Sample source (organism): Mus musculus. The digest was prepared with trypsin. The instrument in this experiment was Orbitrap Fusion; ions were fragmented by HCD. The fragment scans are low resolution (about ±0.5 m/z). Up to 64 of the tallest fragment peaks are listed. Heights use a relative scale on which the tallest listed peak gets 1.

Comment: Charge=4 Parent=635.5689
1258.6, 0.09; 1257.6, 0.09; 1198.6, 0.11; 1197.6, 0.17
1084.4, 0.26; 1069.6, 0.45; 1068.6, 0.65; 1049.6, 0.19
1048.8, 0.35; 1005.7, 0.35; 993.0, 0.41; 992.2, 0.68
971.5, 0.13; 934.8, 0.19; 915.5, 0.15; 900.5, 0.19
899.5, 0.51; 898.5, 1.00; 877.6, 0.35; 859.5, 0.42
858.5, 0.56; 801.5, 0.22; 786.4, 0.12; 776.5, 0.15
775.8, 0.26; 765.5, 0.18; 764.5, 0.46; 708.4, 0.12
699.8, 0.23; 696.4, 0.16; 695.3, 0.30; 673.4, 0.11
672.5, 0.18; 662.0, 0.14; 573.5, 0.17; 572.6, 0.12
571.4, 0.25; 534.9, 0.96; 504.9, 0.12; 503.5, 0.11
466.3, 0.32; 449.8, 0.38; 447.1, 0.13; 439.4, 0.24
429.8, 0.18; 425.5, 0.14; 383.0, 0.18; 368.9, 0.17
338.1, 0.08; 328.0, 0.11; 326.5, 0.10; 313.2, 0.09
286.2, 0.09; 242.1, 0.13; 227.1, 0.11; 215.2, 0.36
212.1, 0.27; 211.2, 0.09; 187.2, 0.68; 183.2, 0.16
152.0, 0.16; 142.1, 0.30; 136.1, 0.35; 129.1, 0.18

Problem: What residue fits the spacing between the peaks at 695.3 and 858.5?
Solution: They sit 163.2 apart, and that matches tyrosine (Y) (residue mass 163.1).

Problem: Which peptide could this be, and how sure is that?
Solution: {"LTGTAIDCYKYLEPLYNDYRK": 0.99}

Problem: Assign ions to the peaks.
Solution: y1-18 129.1; imm(Y) 136.1; a2 187.2; b2 215.2; y2-17 286.2; y6^2 429.8; y3 466.3; y12^3 or y8^2 534.9; y15^3 662.0; y5 695.3; y5 M+1 696.4; y19^3 or b14-18^2 775.8; y12^2 801.5; y6 858.5; y14^2 934.8; y7 971.5; y15^2 992.2; y16^2 1048.8; y8 1068.6; y8 M+1 1069.6; y17^2 1084.4; y9 1197.6; y9 M+1 1198.6

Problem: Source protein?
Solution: Pre-mRNA-splicing factor 38A (Prpf38a, Q4FK66), residues 109 to 129.

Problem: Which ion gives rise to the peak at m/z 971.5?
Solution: Assignment for m/z 971.5: y7, i.e. the last 7 residues (LYNDYRK), charge 1+.

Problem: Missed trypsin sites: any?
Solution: n = 2; after K10 and R20.